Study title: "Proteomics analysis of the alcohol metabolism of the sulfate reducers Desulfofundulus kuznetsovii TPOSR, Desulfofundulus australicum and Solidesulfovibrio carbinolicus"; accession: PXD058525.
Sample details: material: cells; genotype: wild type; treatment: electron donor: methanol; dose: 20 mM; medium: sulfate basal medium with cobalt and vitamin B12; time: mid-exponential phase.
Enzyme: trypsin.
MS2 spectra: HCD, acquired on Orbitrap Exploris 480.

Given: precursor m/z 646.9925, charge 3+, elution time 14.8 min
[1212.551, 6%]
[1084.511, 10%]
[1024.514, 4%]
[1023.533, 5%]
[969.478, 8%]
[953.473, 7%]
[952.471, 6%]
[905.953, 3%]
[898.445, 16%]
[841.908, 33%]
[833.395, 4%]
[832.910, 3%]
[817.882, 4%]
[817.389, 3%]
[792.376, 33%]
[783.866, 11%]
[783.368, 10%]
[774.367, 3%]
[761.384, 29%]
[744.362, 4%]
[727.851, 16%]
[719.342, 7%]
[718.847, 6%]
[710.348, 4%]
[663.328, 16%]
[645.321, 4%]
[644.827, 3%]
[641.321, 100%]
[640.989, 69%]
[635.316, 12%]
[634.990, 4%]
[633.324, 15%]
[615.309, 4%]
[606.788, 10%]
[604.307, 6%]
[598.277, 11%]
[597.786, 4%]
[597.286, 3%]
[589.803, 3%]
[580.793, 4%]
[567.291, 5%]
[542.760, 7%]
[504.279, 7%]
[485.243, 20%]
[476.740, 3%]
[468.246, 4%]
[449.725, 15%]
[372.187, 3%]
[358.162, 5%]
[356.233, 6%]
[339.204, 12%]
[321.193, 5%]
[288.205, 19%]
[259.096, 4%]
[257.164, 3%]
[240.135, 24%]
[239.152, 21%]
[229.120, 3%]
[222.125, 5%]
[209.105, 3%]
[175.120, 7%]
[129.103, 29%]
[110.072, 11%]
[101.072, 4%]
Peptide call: QKVEELQDAHQESELR [near certain]
Formula: C80H131N25O31; Monoisotopic mass: 1937.9443 Da; Precursor error: +5.9 ppm; Matched intensity: 90%; Bond coverage: 14 of 15; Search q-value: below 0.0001; Measured neutral mass: 1937.956 Da
Peak annotations: 101.07: a_1+, 110.07: immonium H, 175.12: y_1+, 209.11: AH internal, 229.12: VE internal, 239.15: b_2-H2O+, 240.14: b_2-NH3+, 257.16: b_2+, 259.10: EE internal, 288.21: y_2+, 339.20: b_3-NH3+, 356.23: b_3+, 358.16: VEE internal, 372.19: y_6-H2O++, 449.73: y_7++, 468.25: b_4-NH3+, 476.74: b_8-H2O++, 485.24: y_8++, 504.28: y_4+, 542.76: y_9++, 580.79: b_10-H2O++, 589.80: b_10++, 597.29: b_5-NH3+, 597.79: y_10-H2O++, 598.28: y_10-NH3++, 604.31: y_15+++, 606.79: y_10++, 615.31: y_5-H2O+, 633.32: y_5+, 640.99: precursor-H2O+++, 641.32: precursor-NH3+++, 644.83: b_11-H2O++, 645.32: b_11-NH3++, 663.33: y_11++, 718.85: y_12-H2O++, 719.34: y_12-NH3++, 727.85: y_12++, 744.36: y_6-NH3+, 761.38: y_6+, 783.37: y_13-H2O++, 783.87: y_13-NH3++, 792.38: y_13++, 817.39: b_14-H2O++, 817.88: b_14-NH3++, 832.91: y_14-H2O++, 833.40: y_14-NH3++, 841.91: y_14++, 898.45: y_7+, 905.95: y_15++, 952.47: b_8-H2O+, 953.47: b_8-NH3+, 969.48: y_8+, 1024.51: b_9-NH3+, 1084.51: y_9+, 1212.55: y_10+